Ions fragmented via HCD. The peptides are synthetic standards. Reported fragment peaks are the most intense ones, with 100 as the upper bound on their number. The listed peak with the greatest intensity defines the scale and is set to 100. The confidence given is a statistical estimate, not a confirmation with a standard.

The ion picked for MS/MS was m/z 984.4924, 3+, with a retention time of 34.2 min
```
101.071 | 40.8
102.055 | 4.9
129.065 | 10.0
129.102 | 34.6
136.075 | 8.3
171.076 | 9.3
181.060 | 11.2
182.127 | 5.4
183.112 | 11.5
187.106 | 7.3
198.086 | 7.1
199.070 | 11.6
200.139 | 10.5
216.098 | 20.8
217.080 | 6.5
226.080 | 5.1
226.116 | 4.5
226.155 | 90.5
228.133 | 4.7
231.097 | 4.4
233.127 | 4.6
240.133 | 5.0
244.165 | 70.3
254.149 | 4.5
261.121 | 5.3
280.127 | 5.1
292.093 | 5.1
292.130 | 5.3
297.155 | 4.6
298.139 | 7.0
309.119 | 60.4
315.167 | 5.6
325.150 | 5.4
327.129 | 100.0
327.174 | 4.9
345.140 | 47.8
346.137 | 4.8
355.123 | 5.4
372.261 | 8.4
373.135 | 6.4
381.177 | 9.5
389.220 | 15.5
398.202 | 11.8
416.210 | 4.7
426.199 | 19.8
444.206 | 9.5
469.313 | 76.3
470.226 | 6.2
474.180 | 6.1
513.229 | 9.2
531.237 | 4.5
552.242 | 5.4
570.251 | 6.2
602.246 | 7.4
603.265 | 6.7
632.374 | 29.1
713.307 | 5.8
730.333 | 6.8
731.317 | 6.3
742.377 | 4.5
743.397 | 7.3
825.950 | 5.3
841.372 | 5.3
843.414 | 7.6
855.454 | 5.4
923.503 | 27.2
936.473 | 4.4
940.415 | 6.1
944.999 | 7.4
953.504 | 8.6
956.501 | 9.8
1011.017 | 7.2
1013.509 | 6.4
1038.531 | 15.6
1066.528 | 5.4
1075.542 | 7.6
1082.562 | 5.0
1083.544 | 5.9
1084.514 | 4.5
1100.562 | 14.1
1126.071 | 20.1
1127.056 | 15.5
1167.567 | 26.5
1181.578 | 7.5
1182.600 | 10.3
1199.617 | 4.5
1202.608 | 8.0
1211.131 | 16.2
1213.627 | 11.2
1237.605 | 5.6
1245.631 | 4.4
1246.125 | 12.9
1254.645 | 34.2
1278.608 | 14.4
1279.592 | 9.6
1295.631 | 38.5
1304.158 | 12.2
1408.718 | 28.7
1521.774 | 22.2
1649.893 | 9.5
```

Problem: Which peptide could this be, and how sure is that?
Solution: ESQVSGLTEDQQKLIQEDYQYPKPK - 99%

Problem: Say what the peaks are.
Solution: 244.165 [y2], 372.261 [y3], 469.313 [y4], 632.374 [y5], 923.503 [y7], 1038.531 [y8], 1167.567 [y9], 1295.631 [y10], 1408.718 [y11], 1521.774 [y12], 1649.893 [y13], 953.504 [y15^2], 1011.017 [y16^2], 1075.542 [y17^2], 1126.071 [y18^2], 1182.600 [y19^2], 1211.131 [y20^2], 1254.645 [y21^2], 1304.158 [y22^2], 217.080 [b2], 345.140 [b3], 444.206 [b4], 531.237 [b5], 129.102 [y1-H2O], 226.155 [y2-H2O], 743.397 [y6-NH3], 1278.608 [y10-NH3], 944.999 [y15-NH3^2], 1066.528 [y17-H2O^2], 1202.608 [y20-NH3^2], 1245.631 [y21-H2O^2], 1246.125 [y21-NH3^2], 199.070 [b2-H2O], 327.129 [b3-H2O], 426.199 [b4-H2O], 513.229 [b5-H2O], 570.251 [b6-H2O], 102.055 [a1], 416.210 [a4], 187.106 [int(VS)], 198.086 [int(SQ-H2O)], 200.139 [int(QV-CO)], 216.098 [int(SQ)], 228.133 [int(QV)], 231.097 [int(TE)], 233.127 [int(YP-CO)], 261.121 [int(YP)], 292.130 [int(YQ)], 297.155 [int(SQV-H2O)], 315.167 [int(SQV)], 355.123 [int(EDQ-H2O)], 373.135 [int(EDQ)], 389.220 [int(YPK)], 474.180 [int(TEDQ)], 552.242 [int(YQYP)], 101.071 [immonium Q], 136.075 [immonium Y]